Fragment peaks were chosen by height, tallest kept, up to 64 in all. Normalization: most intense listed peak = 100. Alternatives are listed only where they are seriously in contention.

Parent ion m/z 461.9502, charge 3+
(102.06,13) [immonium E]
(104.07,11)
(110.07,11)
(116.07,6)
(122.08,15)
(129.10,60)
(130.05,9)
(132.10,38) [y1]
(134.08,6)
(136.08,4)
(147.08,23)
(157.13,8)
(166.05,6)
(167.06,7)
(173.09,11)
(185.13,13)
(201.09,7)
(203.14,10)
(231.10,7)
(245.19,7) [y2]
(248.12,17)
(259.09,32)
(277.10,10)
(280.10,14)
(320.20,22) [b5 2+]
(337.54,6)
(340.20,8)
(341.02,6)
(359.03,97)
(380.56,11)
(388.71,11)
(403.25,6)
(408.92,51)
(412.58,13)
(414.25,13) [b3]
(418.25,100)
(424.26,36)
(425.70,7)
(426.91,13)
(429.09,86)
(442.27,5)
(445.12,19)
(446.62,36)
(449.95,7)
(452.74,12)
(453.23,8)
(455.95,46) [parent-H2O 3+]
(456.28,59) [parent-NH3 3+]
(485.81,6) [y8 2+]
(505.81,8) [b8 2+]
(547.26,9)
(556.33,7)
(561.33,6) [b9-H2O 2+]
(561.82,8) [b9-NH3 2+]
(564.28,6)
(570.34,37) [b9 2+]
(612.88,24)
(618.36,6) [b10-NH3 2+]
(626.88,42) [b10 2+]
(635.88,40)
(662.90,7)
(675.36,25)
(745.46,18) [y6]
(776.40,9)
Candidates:
1. REKPKSRKELI (prob. 90%)
Mods: none
Chemical formula: C60H110N20O17
Share of listed intensity explained: 26%
Cleavages seen: 5 of 10
Taxon: Homo sapiens
Order taken from the database: R1-K3, P4-K5, S6-K8

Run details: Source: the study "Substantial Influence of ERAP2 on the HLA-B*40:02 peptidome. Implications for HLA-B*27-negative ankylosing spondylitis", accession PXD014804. Organism(s): Homo sapiens. The sample: strain: HMy2.C1R transfected with HLA-B*40:02; material: B lymphoblastoid cells; extract: HLA class I-bound peptides (W6/32 immunoaffinity, acid elution). Digestion: none; peptides measured without protease treatment. The instrument was Q Exactive, and the fragmentation method was HCD.